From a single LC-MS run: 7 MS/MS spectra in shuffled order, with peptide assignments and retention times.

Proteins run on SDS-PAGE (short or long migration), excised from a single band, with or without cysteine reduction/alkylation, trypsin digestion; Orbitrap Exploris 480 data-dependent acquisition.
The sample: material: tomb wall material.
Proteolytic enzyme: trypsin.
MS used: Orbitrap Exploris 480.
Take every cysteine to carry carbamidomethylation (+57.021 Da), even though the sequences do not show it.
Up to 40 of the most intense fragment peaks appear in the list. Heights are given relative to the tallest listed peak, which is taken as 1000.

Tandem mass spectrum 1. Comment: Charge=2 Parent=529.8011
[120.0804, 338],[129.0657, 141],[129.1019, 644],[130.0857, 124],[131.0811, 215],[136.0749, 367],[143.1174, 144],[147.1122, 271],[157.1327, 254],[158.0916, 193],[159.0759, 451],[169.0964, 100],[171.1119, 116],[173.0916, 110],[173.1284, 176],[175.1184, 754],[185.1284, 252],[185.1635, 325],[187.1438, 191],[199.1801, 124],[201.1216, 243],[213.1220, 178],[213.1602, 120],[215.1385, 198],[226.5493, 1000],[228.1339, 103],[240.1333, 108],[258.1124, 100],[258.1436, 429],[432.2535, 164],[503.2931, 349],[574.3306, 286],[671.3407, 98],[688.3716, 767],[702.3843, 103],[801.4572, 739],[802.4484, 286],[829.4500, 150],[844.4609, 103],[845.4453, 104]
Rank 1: SAVLNAASVAR, probability 0.99
Assignments: 131.0811 a(2)+, 143.1174 int(AV-CO), 158.0916 y(1)-NH3+, 159.0759 b(2)+, 171.1119 int(AV), 175.1184 y(1)+, 185.1635 int(VL-CO), 213.1602 int(VL), 228.1339 int(LN), 240.1333 b(3)-H2O+, 258.1436 b(3)+, 432.2535 y(4)+, 503.2931 y(5)+, 574.3306 y(6)+, 671.3407 y(7)-NH3+, 688.3716 y(7)+, 801.4572 y(8)+
Elution time: 31.1 minutes

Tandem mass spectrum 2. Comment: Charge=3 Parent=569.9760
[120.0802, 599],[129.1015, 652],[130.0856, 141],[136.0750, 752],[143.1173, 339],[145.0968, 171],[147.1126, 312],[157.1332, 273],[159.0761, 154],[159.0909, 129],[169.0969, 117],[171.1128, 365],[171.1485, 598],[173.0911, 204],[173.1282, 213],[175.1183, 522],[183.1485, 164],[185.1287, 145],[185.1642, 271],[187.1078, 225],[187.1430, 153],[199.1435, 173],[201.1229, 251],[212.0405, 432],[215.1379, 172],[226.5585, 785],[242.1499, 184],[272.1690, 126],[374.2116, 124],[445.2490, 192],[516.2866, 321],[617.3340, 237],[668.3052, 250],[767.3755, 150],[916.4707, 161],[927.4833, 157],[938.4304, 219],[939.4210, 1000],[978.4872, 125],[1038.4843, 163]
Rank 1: IGAVAGHSVGEITAAAGAR, probability 0.99
Assignments: 143.1173 a(2)+, 171.1128 b(2)+, 175.1183 y(1)+, 242.1499 b(3)+, 374.2116 y(4)+, 445.2490 y(5)+, 516.2866 y(6)+, 617.3340 y(7)+, 916.4707 y(10)+, 978.4872 b(11)+
Elution time: 44.0 minutes

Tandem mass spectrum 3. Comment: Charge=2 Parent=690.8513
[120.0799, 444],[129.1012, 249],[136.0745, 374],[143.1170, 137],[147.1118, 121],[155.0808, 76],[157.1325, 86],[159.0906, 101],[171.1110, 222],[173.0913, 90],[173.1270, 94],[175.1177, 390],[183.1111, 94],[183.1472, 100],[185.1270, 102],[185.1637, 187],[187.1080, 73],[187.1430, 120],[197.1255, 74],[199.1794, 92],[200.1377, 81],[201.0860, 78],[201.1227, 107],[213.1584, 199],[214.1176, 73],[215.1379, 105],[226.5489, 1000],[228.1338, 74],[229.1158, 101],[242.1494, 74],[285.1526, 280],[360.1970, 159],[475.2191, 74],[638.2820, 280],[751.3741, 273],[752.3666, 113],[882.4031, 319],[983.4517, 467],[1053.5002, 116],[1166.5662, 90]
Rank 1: LGNLTMIYDANR, probability 0.99
Assignments: 136.0745 Y immonium, 143.1170 a(2)+, 171.1110 b(2)+, 175.1177 y(1)+, 187.1430 int(LT-CO), 197.1255 int(LT-H2O), 200.1377 int(NL-CO), 215.1379 int(LT), 228.1338 int(NL), 285.1526 b(3)+, 360.1970 y(3)+, 475.2191 y(4)+, 638.2820 y(5)+, 882.4031 y(7)+, 983.4517 y(8)+
Elution time: 64.2 minutes

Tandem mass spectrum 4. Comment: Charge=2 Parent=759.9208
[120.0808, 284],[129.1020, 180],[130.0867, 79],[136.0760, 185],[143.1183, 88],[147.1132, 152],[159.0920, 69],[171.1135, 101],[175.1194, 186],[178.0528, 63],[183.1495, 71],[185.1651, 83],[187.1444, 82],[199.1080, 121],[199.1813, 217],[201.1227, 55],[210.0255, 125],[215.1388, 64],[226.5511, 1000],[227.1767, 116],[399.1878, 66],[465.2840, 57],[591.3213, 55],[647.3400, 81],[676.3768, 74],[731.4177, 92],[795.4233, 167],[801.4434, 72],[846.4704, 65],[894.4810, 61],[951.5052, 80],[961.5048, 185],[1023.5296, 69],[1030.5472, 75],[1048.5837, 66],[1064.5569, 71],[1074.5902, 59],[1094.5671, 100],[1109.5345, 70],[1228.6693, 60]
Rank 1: LLPTAEVGFLGM(ox)VR, probability 0.99
Assignments: 120.0808 F immonium, 175.1194 y(1)+, 199.1813 a(2)+, 227.1767 b(2)+, 399.1878 int(PTAE), 591.3213 y(5)+, 731.4177 y(7)-CH4SO+, 795.4233 y(7)+, 894.4810 y(8)+, 1023.5296 y(9)+, 1094.5671 y(10)+, 1228.6693 y(12)-CH4SO+
Elution time: 81.1 minutes

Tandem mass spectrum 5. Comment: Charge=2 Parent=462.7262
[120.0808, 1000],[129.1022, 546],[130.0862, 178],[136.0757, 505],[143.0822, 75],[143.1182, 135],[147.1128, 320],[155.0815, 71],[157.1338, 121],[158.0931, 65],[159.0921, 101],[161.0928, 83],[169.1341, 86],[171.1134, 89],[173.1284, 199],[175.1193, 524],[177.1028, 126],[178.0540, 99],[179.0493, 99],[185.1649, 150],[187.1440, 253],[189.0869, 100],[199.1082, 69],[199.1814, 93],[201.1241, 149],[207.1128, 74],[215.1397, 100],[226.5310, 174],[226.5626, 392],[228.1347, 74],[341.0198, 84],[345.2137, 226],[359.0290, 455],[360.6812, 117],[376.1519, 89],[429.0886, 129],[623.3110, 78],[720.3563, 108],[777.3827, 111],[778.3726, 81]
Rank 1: FGPYDPTK, probability 0.99
Assignments: 120.0808 F immonium, 129.1022 y(1)-H2O+, 130.0862 y(1)-NH3+, 136.0757 Y immonium, 147.1128 y(1)+, 177.1028 a(2)+, 345.2137 y(3)+, 360.6812 y(6)++, 376.1519 int(PYD), 623.3110 y(5)+, 720.3563 y(6)+, 777.3827 y(7)+
Elution time: 36.6 minutes

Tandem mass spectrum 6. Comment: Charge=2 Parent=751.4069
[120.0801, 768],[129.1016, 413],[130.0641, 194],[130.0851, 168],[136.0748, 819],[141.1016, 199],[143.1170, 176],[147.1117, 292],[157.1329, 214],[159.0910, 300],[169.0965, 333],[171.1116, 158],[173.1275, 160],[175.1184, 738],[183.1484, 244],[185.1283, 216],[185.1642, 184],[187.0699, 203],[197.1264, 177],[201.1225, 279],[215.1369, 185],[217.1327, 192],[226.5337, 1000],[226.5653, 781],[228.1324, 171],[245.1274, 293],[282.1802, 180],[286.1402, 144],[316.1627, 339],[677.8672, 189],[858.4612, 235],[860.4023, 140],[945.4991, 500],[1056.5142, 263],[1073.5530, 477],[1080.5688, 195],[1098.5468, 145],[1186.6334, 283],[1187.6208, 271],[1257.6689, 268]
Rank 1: FPALQSGEVDVLAR, probability 0.99
Assignments: 120.0801 F immonium, 175.1184 y(1)+, 217.1327 a(2)+, 245.1274 b(2)+, 282.1802 int(PAL), 286.1402 int(GEV), 316.1627 b(3)+, 677.8672 y(13)++, 858.4612 y(8)+, 945.4991 y(9)+, 1056.5142 y(10)-NH3+, 1073.5530 y(10)+, 1186.6334 y(11)+, 1257.6689 y(12)+
Elution time: 72.8 minutes

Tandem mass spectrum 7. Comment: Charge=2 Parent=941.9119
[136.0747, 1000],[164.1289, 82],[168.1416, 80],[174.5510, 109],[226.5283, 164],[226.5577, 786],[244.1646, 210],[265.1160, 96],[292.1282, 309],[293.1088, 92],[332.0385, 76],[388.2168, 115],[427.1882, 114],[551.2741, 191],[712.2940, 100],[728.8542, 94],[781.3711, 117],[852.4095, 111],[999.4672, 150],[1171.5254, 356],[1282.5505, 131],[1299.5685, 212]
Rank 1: AGYYEQGDFATEYGSPK, probability 0.99
Assignments: 136.0747 Y immonium, 244.1646 y(2)+, 292.1282 b(3)+, 388.2168 y(4)+, 551.2741 y(5)+, 712.2940 b(6)+, 781.3711 y(7)+, 852.4095 y(8)+, 999.4672 y(9)+, 1171.5254 y(11)+, 1282.5505 y(12)-NH3+, 1299.5685 y(12)+
Elution time: 53.4 minutes